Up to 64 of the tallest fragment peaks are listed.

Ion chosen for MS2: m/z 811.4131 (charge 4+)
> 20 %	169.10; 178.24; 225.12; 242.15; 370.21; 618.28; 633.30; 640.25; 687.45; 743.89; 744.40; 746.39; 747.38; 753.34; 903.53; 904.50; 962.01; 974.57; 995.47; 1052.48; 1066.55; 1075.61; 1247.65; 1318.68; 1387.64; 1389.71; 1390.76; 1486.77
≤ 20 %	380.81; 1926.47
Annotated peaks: 687.45 is y6; 1075.61 is y10; 1247.65 is y12; 1318.68 is y13; 1389.71 is y14; 1486.77 is y15; 743.89 is y15(2+); 242.15 is b2; 370.21 is b3; 225.12 is b2-17; 169.10 is int. PA; 618.28 is int. PYDEL; 744.40 is y15(2+)+i
Best candidate: IQQPDANMLKPYDELPAAGDTASEGELLKK
Assignment confidence: strong, 90%
Modifications: none | Calculated monoisotopic mass: 3241.6177 Da | Error: +1.7 ppm | Bond coverage: 8 of 29 | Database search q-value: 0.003 | Source protein: UTP--glucose-1-phosphate uridylyltransferase (glugp, A0A1J0I8U6) | Observed mass: 3241.623 Da | Residues whose order the peaks leave open: I1-Q2, P4-L15, G19-D20, T21-E24, G25-K30

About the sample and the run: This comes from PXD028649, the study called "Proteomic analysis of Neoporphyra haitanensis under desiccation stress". The biological material was derived from Pyropia haitanensis. Recorded for this sample: material: thalli; treatment: hydrated (control). Cleavage enzyme: trypsin. The peptide ions were fragmented by HCD; the mass spectrometer was Orbitrap Fusion Lumos.